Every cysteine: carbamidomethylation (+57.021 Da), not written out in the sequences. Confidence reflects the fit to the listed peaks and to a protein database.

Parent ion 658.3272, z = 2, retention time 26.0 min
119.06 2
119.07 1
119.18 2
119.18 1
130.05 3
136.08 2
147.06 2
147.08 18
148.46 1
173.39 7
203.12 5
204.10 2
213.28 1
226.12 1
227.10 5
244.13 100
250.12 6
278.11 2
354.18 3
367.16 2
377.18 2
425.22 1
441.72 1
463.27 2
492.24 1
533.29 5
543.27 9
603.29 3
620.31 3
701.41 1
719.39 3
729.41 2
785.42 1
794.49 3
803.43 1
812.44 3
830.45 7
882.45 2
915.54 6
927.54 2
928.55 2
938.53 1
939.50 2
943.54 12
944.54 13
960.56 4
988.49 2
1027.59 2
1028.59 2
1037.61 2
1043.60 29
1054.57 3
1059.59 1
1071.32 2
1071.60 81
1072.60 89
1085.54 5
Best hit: MVPGQTVHVYGQ - likely
Precursor neutral mass: 1314.640 Da
Peak labels:
147.08: y1
543.27: y10++
1085.54: y10
203.12: a2
603.29: y5
130.05: y1-NH3
988.49: y9
204.10: y2
367.16: y3
136.08: imm(Y)

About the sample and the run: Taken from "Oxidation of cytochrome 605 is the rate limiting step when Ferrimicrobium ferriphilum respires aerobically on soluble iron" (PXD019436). The biological source of the sample is Ferrimicrobium acidiphilum DSM 19497. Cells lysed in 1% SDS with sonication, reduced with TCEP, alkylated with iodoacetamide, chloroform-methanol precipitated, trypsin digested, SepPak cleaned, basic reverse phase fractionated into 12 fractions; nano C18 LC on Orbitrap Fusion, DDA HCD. Experimental condition: run type: fraction series; strain: DSM 19497; material: cells; fraction: basic reverse phase fraction 08. The enzyme used for digestion was trypsin. Spectra were recorded on Orbitrap Fusion using HCD fragmentation.